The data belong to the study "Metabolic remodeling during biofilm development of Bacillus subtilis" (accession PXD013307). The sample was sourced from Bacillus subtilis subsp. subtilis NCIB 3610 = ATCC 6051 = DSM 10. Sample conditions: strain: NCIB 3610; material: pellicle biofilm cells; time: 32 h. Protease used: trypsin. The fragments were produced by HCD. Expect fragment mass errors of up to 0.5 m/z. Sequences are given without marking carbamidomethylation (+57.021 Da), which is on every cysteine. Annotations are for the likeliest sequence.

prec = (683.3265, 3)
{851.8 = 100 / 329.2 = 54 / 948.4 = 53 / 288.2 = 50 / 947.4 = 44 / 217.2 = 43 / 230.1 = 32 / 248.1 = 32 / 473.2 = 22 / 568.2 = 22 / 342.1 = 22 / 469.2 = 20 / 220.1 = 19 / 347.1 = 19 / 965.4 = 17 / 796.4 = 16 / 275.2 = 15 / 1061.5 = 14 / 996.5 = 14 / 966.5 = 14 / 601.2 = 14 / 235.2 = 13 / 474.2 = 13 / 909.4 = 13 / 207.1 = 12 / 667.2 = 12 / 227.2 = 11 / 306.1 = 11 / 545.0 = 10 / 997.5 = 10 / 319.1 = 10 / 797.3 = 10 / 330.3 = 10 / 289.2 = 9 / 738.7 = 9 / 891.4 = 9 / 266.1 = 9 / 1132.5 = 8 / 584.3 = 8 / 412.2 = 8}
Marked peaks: 275.2 y2 +KK, 412.2 y3 +H, 469.2 y4 +G, 235.2 y4++, 568.2 y5 +V, 796.4 y7 +EV, 909.4 y8 +I, 996.5 y9 +S, 738.7 y13++, 851.8 y15++ +PE, 248.1 b2 +CS, 347.1 b3 +V, 230.1 b2-H2O, 319.1 a3, 601.2 y16+++ or y11++, 797.3 y7 isotope, 997.5 y9 isotope
Ranking:
  CSVPEDCGFSIEVVGHKK | very strong
Theoretical neutral mass: 2046.9503 Da
Mass error: +3.6 ppm
Explained intensity: 43%
Bonds covered: 10 of 17
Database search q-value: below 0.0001
Protein match: Glucose-6-phosphate 3-dehydrogenase (ntdC, O07564)
Protein positions: 239-256
Taxon: Bacillus subtilis
Residues whose order the peaks leave open: C1-S2, P4-E5, D6-F9, E12-V13